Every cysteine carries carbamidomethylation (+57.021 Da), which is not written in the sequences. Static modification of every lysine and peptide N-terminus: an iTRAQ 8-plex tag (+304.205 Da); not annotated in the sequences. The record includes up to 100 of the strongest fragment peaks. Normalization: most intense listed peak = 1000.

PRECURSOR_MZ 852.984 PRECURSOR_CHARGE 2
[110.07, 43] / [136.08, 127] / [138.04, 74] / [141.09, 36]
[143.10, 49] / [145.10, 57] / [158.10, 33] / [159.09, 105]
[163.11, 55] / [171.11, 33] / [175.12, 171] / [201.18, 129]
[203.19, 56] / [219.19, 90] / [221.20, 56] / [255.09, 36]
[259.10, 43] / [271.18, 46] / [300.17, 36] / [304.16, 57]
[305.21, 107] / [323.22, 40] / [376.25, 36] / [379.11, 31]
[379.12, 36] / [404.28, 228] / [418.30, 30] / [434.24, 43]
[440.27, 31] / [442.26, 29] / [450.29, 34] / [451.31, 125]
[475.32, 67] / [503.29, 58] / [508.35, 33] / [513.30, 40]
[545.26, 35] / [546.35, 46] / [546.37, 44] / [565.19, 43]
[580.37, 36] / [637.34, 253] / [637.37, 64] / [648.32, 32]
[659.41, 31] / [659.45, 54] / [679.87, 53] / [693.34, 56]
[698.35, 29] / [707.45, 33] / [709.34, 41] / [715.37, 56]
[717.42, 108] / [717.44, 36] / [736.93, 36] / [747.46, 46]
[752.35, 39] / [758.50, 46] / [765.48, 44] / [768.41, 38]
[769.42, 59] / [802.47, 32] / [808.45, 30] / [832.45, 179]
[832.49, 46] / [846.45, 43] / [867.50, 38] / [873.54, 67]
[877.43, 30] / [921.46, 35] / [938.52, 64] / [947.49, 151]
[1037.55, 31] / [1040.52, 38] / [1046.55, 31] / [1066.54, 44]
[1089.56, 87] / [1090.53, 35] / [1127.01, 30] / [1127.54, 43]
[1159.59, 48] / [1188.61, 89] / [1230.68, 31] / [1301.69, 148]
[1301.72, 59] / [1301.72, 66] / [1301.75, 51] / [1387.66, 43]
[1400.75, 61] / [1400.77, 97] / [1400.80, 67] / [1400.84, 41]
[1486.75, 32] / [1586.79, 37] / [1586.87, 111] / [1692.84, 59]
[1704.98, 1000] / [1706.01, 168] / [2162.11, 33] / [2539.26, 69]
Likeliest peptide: VAALVN[Deamidated]DTVGTLAR
P(correct): 99%
Chemical formula: C67[13C]7H129N20[15N]O24
Calculated mass: 1703.9725 Da
Share of listed intensity explained: 32%
Cleavages seen: 8 of 13
Matched peaks:
ion	m/z
p	1704.98
b1	404.28
y8	832.45
y1	175.12
y9	947.49
y7	717.42
b6	873.54
b2	475.32
y13	1301.72
b4	659.45
b5	758.50
b3	546.35
y1-NH3	158.10
y10	1046.55
y12	1230.68

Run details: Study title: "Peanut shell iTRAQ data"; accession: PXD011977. Species of origin: Arachis hypogaea. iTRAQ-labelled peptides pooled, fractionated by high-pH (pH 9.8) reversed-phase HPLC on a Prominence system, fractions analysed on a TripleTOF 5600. Proteolysis: trypsin. Tandem mass spectra were obtained on TripleTOF 5600.